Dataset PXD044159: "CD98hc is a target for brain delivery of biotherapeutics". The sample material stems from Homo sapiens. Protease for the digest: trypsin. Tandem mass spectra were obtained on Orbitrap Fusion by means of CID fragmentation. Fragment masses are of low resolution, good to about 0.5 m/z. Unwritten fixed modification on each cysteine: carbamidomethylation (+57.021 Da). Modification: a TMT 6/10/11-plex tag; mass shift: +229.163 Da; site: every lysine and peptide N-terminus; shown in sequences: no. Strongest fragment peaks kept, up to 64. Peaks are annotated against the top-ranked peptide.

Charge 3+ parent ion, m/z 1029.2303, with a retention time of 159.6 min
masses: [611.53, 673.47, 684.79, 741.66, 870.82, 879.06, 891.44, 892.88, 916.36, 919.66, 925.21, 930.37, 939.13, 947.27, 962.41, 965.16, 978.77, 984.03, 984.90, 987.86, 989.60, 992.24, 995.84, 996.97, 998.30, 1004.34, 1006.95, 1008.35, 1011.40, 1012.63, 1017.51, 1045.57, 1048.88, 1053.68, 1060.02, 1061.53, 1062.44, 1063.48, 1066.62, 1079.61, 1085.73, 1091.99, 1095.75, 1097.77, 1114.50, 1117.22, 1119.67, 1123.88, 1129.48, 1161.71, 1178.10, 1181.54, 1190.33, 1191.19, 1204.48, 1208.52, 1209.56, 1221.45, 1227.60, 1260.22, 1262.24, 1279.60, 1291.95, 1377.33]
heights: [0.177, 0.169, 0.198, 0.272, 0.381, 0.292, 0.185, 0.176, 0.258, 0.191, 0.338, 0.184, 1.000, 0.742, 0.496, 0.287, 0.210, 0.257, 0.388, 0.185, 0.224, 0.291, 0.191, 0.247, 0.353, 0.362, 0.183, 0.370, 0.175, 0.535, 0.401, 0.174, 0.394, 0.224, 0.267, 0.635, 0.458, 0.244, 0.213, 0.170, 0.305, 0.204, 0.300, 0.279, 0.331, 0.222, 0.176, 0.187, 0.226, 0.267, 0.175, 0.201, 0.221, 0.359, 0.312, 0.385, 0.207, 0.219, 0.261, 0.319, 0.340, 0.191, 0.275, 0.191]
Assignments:
y8: 891.44
y9: 962.41
y10: 1061.53
y11: 1208.52
y12^2+: 673.47
b10^2+: 611.53
b11^2+: 684.79
b12^2+: 741.66
b15^2+: 870.82
b16^2+: 939.13
b17^2+: 1012.63
b19^2+: 1097.77
b20^2+: 1161.71
b21^2+: 1227.60
b22^2+: 1291.95
y10 iso1: 1062.44
y11 iso1: 1209.56
ID: LRPGSPSLALFLSNGHFVAQMEGLGTR at M+1
Posterior probability: 80%
Lower-ranked matches: LRPGSPSLALFLSN[Deamidated]GHFVAQMEGLGTR - 10%
Protein's organism: Homo sapiens
Neutral mass: 3084.669 Da (M+1 peak)